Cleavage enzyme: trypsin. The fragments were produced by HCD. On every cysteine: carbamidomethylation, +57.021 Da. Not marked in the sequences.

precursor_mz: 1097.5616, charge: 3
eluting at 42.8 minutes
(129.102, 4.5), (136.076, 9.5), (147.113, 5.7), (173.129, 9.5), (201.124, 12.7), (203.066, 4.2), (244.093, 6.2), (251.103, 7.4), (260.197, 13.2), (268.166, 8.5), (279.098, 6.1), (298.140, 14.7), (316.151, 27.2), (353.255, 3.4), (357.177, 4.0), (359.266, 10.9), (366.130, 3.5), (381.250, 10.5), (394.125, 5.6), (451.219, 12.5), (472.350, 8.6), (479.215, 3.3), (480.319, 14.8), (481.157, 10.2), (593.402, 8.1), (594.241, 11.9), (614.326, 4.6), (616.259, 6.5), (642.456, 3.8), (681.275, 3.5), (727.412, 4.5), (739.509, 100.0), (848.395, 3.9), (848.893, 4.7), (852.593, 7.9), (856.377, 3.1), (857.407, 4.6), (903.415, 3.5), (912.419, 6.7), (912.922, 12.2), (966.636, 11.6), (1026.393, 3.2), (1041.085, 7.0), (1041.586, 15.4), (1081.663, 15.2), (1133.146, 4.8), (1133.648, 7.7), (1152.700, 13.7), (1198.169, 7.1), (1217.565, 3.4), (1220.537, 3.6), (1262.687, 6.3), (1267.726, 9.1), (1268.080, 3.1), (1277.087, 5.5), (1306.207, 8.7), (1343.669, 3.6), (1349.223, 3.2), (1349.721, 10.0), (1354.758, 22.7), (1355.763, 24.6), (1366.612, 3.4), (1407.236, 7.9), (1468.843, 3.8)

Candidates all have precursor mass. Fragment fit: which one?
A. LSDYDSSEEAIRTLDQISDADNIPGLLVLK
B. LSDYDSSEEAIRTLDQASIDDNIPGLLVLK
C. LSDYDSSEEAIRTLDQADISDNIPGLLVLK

Candidate A.

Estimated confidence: 0.99
What each peak is:
147.11,y1
260.20,y2
359.27,y3
472.35,y4
642.46,y6
739.51,y7
852.59,y8
966.64,y9
1081.66,y10
1152.70,y11
1267.73,y12
1354.76,y13
1041.09,y19 2+
1133.15,y21 2+
1349.22,y25 2+
201.12,b2
316.15,b3
479.22,b4
594.24,b5
681.28,b6
1026.39,b9
1366.61,b12
848.40,b15 2+
912.42,b16 2+
129.10,y1-H2O
298.14,b3-H2O
903.42,b16-H2O 2+
1268.08,b23-NH3 2+
173.13,a2
451.22,a4
203.07,internal SD
244.09,internal DQ
251.10,internal DY-CO
268.17,internal IPG
279.10,internal DY
357.18,internal LDQ
366.13,internal SDY
381.25,internal IPGL
394.13,internal DYD
480.32,internal PGLLV
481.16,internal SDYD
593.40,internal PGLLVL
136.08,Imm-Y
848.89,b15 2+ isotope
912.92,b16 2+ isotope
1041.59,y19 2+ isotope
1133.65,y21 2+ isotope
1349.72,y25 2+ isotope
1355.76,y13 isotope